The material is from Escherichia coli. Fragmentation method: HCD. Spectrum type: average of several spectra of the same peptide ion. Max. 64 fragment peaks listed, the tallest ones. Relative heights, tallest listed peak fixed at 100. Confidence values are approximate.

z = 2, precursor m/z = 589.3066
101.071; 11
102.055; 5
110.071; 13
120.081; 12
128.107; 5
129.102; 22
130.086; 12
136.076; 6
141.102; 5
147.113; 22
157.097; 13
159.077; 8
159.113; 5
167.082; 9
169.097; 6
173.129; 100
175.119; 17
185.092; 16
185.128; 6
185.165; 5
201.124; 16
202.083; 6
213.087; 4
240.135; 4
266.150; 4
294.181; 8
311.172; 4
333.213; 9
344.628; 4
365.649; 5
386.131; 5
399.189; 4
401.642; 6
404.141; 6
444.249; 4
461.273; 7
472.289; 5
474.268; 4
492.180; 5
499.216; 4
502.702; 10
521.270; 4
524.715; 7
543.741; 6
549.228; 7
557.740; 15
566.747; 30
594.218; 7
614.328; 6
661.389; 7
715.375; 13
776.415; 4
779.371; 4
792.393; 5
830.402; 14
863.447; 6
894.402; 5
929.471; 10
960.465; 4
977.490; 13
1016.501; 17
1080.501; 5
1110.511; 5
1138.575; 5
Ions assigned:
- y1 +K, 147.113
- y3 +SV, 333.213
- y4 +Q, 461.273
- y6 +SL, 661.389
- y7 +D, 776.415
- y8 +S, 863.447
- y9 +N, 977.490
- b2 +TV, 201.124
- y1-H2O, 129.102
- y1-NH3, 130.086
- y4-NH3, 444.249
- y9-NH3, 960.465
- b5-H2O, 499.216
- a2, 173.129
- internal-NSDS, 404.141
- imm(Q), 101.071
Sequence: TVNSDSLQSVK
Match probability: 0.99
Calculated monoisotopic mass: 1176.5986 Da
Explained intensity: 40%
Bonds covered: 7 of 10
From protein: Cation efflux system protein CusC (cusC, P77211)
Position in protein: 257-267
Organism: Escherichia coli
Residues the ladder does not order: T1-V2, S6-L7, S9-V10